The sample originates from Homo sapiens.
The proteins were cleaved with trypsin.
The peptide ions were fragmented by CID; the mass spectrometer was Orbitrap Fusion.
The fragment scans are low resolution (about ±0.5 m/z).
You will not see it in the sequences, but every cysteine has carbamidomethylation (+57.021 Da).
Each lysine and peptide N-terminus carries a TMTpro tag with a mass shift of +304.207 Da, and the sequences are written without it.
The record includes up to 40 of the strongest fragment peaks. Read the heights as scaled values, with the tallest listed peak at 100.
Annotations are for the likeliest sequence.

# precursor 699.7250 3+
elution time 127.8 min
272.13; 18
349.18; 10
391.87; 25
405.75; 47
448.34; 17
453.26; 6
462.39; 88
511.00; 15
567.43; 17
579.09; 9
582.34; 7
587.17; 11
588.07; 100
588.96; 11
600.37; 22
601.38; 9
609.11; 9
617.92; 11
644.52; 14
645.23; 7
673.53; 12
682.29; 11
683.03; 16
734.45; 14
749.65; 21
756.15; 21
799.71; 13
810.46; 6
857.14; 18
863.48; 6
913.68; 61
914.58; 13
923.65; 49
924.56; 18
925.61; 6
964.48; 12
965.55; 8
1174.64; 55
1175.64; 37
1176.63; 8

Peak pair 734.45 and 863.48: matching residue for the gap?
The separation is 129.03, consistent with glutamate (E) at residue mass 129.04.

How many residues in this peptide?
Length: 16 residues.

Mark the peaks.
y10²⁺ (588.07), b6²⁺ (462.39), b14²⁺ (913.68), y10 (1174.64), b6 (923.65), b5²⁺ (405.75), y10 13C (1175.64), b3 (600.37), y13²⁺ (749.65), b11²⁺ (756.15), b6 13C (924.56), b13²⁺ (857.14), y2 (272.13), b8²⁺ (567.43), b7²⁺ (511.00), y11²⁺ (644.52), y6 (734.45), b12²⁺ (799.71), b10-H2O²⁺ (673.53), y8 (964.48), b10²⁺ (682.29), b9²⁺ (617.92), b4²⁺ (349.18), b9-H2O²⁺ (609.11), b3 13C (601.38), y8 13C (965.55), b3-H2O (582.34), b6-H2O²⁺ (453.26), y7 (863.48), b5 (810.46)

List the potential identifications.
HASPILPITEFSDIPR, 99%

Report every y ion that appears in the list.
y2, y6, y7, y8, y10, y11 and y13.

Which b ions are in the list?
b3, b4, b5, b6, b7, b8, b9, b10, b11, b12, b13 and b14.